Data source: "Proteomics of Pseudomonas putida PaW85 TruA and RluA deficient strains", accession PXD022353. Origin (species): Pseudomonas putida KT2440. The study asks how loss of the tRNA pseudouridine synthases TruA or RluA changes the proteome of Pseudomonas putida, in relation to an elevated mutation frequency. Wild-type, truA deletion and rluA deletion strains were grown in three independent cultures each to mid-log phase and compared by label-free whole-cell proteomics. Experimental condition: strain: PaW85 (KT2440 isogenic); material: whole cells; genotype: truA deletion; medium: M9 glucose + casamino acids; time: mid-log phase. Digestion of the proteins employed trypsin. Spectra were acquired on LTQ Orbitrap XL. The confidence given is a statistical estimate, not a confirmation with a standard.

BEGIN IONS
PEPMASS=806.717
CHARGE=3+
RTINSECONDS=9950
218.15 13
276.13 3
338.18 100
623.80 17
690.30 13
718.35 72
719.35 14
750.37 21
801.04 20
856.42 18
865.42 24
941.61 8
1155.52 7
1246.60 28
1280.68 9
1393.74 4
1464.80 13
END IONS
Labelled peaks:
mz,ion
338.18,y2 +YR
718.35,y6
865.42,y7 +F
1246.60,y10 +PFH
623.80,y10^2
750.37,y13^2 +GPV
856.42,y15^2 +PD
276.13,b2 +QF
1155.52,b11-NH3
801.04,p-NH3^3
Proposed sequence: QFMKGDPDGPVPFHFPAPDYR
How sure: 90%
Alternatives: none found
Calculated monoisotopic mass: 2417.1263 Da; Backbone bonds with an ion: 7 of 20; Protein's organism: Pseudomonas putida